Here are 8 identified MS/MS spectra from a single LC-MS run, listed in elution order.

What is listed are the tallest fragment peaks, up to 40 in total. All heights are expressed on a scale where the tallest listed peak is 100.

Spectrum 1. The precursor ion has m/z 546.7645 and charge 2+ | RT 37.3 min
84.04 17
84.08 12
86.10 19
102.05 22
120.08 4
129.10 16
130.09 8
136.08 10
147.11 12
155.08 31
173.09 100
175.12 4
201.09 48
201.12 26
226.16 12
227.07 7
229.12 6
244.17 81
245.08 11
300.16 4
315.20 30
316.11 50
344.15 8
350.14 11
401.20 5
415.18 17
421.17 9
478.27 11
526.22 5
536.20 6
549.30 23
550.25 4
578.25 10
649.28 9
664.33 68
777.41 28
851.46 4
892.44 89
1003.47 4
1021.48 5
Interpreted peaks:
147.11 → y1 +K
244.17 → y2 +P
315.20 → y3 +A
478.27 → y4 +Y
549.30 → y5 +A
664.33 → y6 +D
777.41 → y7 +I
892.44 → y8 +D
1021.48 → y9 +E
201.09 → b2 +AE
316.11 → b3 +D
129.10 → y1-18
130.09 → y1-17
226.16 → y2-18
1003.47 → y9-18
526.22 → b5-18
173.09 → a2
201.12 → int. DI-28
227.07 → int. ED-18
229.12 → int. DI
245.08 → int. ED
300.16 → int. IDA
344.15 → int. DID
350.14 → int. DAY
415.18 → int. DIDA
421.17 → int. DAYA
84.04 → immonium E-18
84.08 → immonium K-17
86.10 → immonium L/I
102.05 → immonium E
136.08 → immonium Y
Possible peptides:
1) AEDIDAYAPK | 0.99

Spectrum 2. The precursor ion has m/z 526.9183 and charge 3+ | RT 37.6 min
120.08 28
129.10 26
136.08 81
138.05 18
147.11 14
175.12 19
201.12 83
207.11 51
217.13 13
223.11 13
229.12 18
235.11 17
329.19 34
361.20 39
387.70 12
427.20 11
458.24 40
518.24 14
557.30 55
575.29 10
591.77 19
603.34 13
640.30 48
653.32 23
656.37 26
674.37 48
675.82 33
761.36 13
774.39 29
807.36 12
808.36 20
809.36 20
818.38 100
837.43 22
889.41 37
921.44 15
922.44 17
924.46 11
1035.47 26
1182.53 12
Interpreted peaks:
175.12 → y1 +R
1035.47 → y9
518.24 → y9^2
1182.53 → y10 +F
591.77 → y10^2
640.30 → y11^2 +P
427.20 → y11^3
675.82 → y12^2 +A
229.12 → b2 +DI
329.19 → y3-18
201.12 → a2
120.08 → immonium F
Possible peptides:
1) DIAPFSEDDKNATR | 0.90
Probable second peptide in the scan: YAGGEVDWR (2+), giving b2 235.11, y2 361.20, y4 575.29, y6 761.36, y7 818.38, y8 889.41

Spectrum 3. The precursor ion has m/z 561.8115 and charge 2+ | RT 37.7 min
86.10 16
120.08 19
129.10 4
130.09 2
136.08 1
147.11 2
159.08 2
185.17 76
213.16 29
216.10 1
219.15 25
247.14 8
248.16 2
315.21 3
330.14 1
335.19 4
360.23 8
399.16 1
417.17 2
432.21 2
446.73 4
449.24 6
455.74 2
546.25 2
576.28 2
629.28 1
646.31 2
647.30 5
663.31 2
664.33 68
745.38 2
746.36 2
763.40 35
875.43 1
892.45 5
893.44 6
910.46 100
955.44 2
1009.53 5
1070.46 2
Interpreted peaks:
147.11 → y1 +K
248.16 → y2 +T
335.19 → y3 +S
449.24 → y4 +N
664.33 → y6 +TN
763.40 → y7 +V
910.46 → y8 +F
455.74 → y8^2
1009.53 → y9 +V
213.16 → b2 +LV
360.23 → b3 +F
129.10 → y1-18
130.09 → y1-17
432.21 → y4-17
546.25 → y5-17
646.31 → y6-18
647.30 → y6-17
745.38 → y7-18
746.36 → y7-17
892.45 → y8-18
893.44 → y8-17
446.73 → y8-18^2
185.17 → a2
216.10 → int. TN
219.15 → int. VF-28
247.14 → int. VF
330.14 → int. TNN
417.17 → int. TNNS
86.10 → immonium L/I
120.08 → immonium F
Possible peptides:
1) LVFVTNNSTK | 0.99

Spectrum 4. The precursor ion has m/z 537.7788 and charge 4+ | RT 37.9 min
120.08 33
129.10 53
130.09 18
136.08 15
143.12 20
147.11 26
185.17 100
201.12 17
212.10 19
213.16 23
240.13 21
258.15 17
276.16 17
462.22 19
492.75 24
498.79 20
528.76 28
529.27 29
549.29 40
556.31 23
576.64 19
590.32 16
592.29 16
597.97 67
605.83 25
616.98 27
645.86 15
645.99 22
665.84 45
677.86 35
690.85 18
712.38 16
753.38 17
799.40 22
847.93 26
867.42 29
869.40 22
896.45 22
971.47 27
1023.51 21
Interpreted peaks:
147.11 → y1 +K
276.16 → y2 +E
462.22 → y4 +GE
590.32 → y5 +K
753.38 → y6 +Y
867.42 → y7 +N
1023.51 → y9 +GV
690.85 → y12^2 +PM[Oxidation]I
847.93 → y15^2 +GEK
896.45 → y16^2 +P
597.97 → y16^3
616.98 → y17^3 +G
645.99 → y18^3 +S
213.16 → b2 +VI
129.10 → y1-18
130.09 → y1-17
258.15 → y2-18
185.17 → a2
201.12 → int. IS
212.10 → int. GPG
136.08 → immonium Y
Possible peptides:
1) VISGPGEKPM[Oxidation]IGVNYKGEEK | 0.99

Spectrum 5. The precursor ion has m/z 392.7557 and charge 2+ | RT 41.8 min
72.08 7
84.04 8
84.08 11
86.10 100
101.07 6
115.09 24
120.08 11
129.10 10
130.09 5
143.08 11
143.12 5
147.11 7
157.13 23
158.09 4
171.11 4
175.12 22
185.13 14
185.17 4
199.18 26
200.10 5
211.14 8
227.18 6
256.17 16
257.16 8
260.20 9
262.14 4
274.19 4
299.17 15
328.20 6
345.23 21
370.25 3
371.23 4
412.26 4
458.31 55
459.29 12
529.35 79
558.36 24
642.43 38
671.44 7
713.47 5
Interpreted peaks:
175.12 → y1 +R
274.19 → y2 +V
345.23 → y3 +A
458.31 → y4 +L
529.35 → y5 +A
642.43 → y6 +L
713.47 → y7 +A
143.08 → b2 +AA
256.17 → b3 +L
158.09 → y1-17
257.16 → y2-17
328.20 → y3-17
115.09 → a2
143.12 → int. AV-28
157.13 → int. AL-28
171.11 → int. AV
185.13 → int. AL
72.08 → immonium V
86.10 → immonium L/I
Possible peptides:
1) AALALAVR | 0.99

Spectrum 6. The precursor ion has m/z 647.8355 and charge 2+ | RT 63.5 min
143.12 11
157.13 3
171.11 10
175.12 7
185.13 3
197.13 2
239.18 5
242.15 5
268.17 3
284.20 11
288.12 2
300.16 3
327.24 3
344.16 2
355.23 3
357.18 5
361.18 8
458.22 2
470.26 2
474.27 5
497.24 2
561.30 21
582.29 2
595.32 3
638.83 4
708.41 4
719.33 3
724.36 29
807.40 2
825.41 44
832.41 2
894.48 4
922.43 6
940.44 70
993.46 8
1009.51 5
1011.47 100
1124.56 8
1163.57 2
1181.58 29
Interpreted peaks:
175.12 → y1 +R
361.18 → y3 +GE
474.27 → y4 +L
561.30 → y5 +S
724.36 → y6 +Y
825.41 → y7 +T
940.44 → y8 +D
1011.47 → y9 +A
1124.56 → y10 +I
1181.58 → y11 +G
171.11 → b2 +IG
284.20 → b3 +I
355.23 → b4 +A
470.26 → b5 +D
344.16 → y3-17
807.40 → y7-18
922.43 → y8-18
993.46 → y9-18
497.24 → y9-18^2
1163.57 → y11-18
582.29 → y11-18^2
143.12 → a2
327.24 → a4
638.83 → parent-18^2
157.13 → int. IA-28
185.13 → int. IA
242.15 → int. GIA
288.12 → int. ADT
300.16 → int. IAD
357.18 → int. GIAD
Possible peptides:
1) IGIADTYSLGER | 0.99
Probable second peptide in the scan: DGIDWIEYKR (2+), giving y4 595.32, y5 708.41, y6 894.48, y7 1009.51

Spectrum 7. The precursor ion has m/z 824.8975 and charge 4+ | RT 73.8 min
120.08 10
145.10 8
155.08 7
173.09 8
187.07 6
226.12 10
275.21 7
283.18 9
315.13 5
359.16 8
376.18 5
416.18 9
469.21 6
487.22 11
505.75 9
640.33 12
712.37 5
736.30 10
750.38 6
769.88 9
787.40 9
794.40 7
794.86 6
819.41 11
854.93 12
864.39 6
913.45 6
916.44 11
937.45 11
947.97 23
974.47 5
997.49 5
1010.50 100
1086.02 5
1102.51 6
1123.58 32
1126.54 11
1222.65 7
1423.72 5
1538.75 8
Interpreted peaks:
275.21 → y2 +KK
750.38 → y6
913.45 → y7 +Y
1010.50 → y8 +P
505.75 → y8^2
1123.58 → y9 +L
1222.65 → y10 +V
1423.72 → y12 +SN
712.37 → y12^2
1538.75 → y13 +D
769.88 → y13^2
819.41 → y14^2 +V
854.93 → y15^2 +A
947.97 → y17^2 +GE
1086.02 → y19^2 +FE
937.45 → y25^3
173.09 → b2 +AT
359.16 → b4 +AD
487.22 → b5 +Q
997.49 → b10
1126.54 → b11 +E
794.86 → b15^2
155.08 → b2-18
226.12 → b3-18
469.21 → b5-18
145.10 → a2
187.07 → int. AD
283.18 → int. PGK
315.13 → int. ADQ
416.18 → int. TADQ
640.33 → int. PGKVEE
736.30 → int. PYC[Carbamidomethyl]SID
120.08 → immonium F
Possible peptides:
1) ATADQPGKVEEFEGEAVDSNVLPYC[Carbamidomethyl]SIDKK | 0.99

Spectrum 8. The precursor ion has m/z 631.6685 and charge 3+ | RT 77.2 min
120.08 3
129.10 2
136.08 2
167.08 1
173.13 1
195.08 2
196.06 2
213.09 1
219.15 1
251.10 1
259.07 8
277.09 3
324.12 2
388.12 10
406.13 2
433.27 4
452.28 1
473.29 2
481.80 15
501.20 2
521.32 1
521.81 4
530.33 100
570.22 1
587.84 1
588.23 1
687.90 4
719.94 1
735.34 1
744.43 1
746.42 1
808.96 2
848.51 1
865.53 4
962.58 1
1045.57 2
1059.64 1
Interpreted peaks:
865.53 → y7
433.27 → y7^2
962.58 → y8 +P
481.80 → y8^2
1059.64 → y9 +P
530.33 → y9^2
587.84 → y10^2 +D
687.90 → y12^2 +SL
744.43 → y13^2 +L
808.96 → y14^2 +E
277.09 → b2 +EM[Oxidation]
406.13 → b3 +E
848.51 → y7-17
473.29 → y8-17^2
521.81 → y9-17^2
213.09 → b2-64
259.07 → b2-18
388.12 → b3-18
501.20 → b4-18
588.23 → b5-18
Possible peptides:
1) EM[Oxidation]ELSLDPPPLNLRPR | 0.90

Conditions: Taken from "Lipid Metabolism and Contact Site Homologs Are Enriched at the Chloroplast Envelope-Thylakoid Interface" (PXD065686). The sample analysed here came from Lathyrus oleraceus. Pea chloroplasts were lysed, and membranes were separated on discontinuous then continuous sucrose gradients. Fractions were TCA-precipitated, gel-loaded and digested in-gel with trypsin. Peptides were run by nano-LC-MS/MS on a CSH C18 column with an Orbitrap Eclipse and searched with Mascot. Sample details: material: chloroplast membrane fraction; extract: sucrose gradient membrane fraction, in-gel tryptic digest. Protein digestion was performed with trypsin. Source instrument: Orbitrap Eclipse.